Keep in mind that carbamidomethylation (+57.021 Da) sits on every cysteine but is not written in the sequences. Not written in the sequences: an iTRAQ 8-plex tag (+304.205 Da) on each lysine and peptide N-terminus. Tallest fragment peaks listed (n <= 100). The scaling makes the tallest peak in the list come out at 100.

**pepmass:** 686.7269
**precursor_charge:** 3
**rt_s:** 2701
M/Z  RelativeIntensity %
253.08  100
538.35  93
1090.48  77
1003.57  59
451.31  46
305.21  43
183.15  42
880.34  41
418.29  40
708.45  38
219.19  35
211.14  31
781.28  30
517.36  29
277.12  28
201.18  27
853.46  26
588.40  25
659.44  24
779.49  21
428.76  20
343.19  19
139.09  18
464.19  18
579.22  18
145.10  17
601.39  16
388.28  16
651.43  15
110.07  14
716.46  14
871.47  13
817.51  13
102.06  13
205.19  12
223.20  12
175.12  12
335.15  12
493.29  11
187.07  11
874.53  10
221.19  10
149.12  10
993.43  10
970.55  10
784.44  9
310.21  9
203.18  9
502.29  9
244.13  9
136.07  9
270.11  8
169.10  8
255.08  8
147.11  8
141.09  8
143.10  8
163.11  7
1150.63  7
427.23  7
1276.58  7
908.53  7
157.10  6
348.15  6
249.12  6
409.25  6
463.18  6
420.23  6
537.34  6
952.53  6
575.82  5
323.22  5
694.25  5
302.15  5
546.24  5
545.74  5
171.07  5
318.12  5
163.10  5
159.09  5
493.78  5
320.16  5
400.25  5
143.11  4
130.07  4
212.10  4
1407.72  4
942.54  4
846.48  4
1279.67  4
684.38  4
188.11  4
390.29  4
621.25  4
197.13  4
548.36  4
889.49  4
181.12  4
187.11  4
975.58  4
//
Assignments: [(451.31, "y1+ +K"), (538.35, "y2+ +S"), (651.43, "y3+ +I"), (708.45, "y4+ +G"), (779.49, "y5+ +A"), (908.53, "y6+ +E"), (418.29, "b1+ +I"), (517.36, "b2+ +V"), (588.40, "b3+ +A"), (659.44, "b4+ +A"), (716.46, "b5+ +G"), (817.51, "b6+ +T"), (874.53, "b7+ +G"), (1003.57, "b8+ +E"), (1150.63, "b9+ +F"), (1279.67, "b10+ +E"), (1407.72, "b12+ +AG"), (390.29, "a1+"), (348.15, "internal-FEA"), (463.18, "internal-GEFE"), (102.06, "immonium E")]
Proposed sequence: IVAAGTGEFEAGISK (very high)
PTMs: only the fixed ones; Formula: C78[13C]14H152N22[15N]2O28; Mass error: -1.4 ppm; Share of listed intensity explained: 31%; Bonds covered: 14 of 14; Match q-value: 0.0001

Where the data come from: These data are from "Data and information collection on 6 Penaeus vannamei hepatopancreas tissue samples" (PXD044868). Derived from Penaeus vannamei. Conditions of this sample: material: hepatopancreas; treatment: white spot syndrome virus infection; time: 12 h post infection. Protein digestion was performed with trypsin. The peptides were measured on Q Exactive HF.